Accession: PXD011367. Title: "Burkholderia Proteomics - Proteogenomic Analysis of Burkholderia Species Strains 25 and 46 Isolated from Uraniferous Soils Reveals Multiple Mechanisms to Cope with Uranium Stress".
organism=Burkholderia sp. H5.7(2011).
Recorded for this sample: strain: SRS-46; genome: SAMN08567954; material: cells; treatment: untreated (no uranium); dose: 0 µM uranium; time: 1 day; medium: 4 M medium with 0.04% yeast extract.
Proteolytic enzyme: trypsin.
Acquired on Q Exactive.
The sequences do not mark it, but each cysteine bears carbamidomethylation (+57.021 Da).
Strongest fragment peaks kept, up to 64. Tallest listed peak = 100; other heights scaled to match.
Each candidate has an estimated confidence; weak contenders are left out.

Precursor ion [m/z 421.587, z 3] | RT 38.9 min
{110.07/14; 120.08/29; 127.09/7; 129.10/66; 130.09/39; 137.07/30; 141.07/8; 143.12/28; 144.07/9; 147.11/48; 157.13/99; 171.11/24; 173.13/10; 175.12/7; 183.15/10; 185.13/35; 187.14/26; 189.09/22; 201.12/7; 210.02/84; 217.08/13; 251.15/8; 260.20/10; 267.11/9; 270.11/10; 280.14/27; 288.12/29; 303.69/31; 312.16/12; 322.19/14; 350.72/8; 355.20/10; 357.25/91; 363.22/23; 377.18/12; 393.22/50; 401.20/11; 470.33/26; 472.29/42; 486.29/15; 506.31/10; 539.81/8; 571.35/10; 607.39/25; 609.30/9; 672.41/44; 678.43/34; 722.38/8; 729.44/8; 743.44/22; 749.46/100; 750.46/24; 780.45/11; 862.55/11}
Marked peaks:
y1: 147.11
y2: 260.20
y3: 357.25
y4: 470.33
y5: 607.39
y6: 678.43
y7: 749.46
y8: 862.55
y10^2: 539.81
b2: 185.13
b4: 401.20
y1-18: 129.10
y1-17: 130.09
a2: 157.13
int. DT-28: 189.09
int. DT: 217.08
int. HL: 251.15
int. ADT-18: 270.11
int. AAH: 280.14
int. ADT: 288.12
int. AHL: 322.19
int. IAAH: 393.22
imm(H): 110.07
Likeliest peptide: LADTIAAHLPLK (near certain, 99%)
Formula: C58H99N15O16
Theoretical neutral mass: 1261.7394 Da
Cleavages seen: 9 of 11
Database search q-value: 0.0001
From protein: Lon protease (lon, A0AB74DBG3)
Neutral mass: 1261.739 Da
Residues the ladder does not order: L1-A2, D3-T4